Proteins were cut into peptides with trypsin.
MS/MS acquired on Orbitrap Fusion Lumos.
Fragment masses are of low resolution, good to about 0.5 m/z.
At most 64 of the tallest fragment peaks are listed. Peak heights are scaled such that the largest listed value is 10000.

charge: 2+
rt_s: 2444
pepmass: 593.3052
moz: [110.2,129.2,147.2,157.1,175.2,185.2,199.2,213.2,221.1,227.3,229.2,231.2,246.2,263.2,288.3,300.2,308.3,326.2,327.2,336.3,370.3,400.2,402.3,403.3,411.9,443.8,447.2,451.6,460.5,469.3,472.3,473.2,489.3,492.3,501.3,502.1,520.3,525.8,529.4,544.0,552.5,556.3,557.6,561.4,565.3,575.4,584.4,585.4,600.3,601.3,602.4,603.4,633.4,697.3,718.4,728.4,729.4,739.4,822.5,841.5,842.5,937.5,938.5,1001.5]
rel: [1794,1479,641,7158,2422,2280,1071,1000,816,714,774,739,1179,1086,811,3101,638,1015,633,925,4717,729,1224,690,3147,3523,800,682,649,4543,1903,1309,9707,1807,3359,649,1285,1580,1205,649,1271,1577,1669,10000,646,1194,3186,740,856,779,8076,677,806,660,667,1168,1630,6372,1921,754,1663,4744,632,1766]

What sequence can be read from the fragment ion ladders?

The precursor, m/z 593.3052 with charge state 2+, has neutral mass 1184.596 Da.

y ladder from the C-terminus, baseline water + proton = 19.018:
y1 175.2: +156.2 = R
y2 288.3: +113.1 = L/I
y3 402.3: +114.0 = N
y4 489.3: +87.0 = S
y5 602.4: +113.1 = L/I
y6 739.4: +137.0 = H
y8 1001.5: +262.1 = a gap (could be D + F, or D + M(+15.99), or M + M, or V + Y, in either order)
Gap from the last y ion to MH+: 184.1 = a gap (could be A + L/I, or P + S, in either order)

The b series is read from the N-terminus and starts from a proton (1.007):
b2 185.2: +184.2 = a gap (could be A + L/I, or P + S, in either order)
b3 300.2: +115.0 = D
b4 447.2: +147.0 = a gap consistent with F, or M(+15.99)
b6 697.3: +250.1 = a gap (could be H + L/I, or S + Y, in either order)

Reading, N- to C-terminus: [184.2]D[147.0]HLSNLR (unresolved stretches are given as masses). I and L are not distinguished.

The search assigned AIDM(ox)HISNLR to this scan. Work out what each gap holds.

184.2 = AI (calculated 184.121)
147.0 = M(ox) (calculated 147.035)
The peptide's calculated mass is 1184.597 Da.

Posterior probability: 0.99
Fragment annotation: y1 = 175.2 | y2 = 288.3 | y3 = 402.3 | y4 = 489.3 | y5 = 602.4 | y6 = 739.4 | y6^2 = 370.3 | y7^2 = 443.8 | y8 = 1001.5 | y8^2 = 501.3 | b2 = 185.2 | b3 = 300.2 | b4 = 447.2 | b6 = 697.3 | y4-NH3 = 472.3 | a2 = 157.1 | a5 = 556.3 | precursor-H2O^2 = 584.4 | H immonium = 110.2 | y5+i = 603.4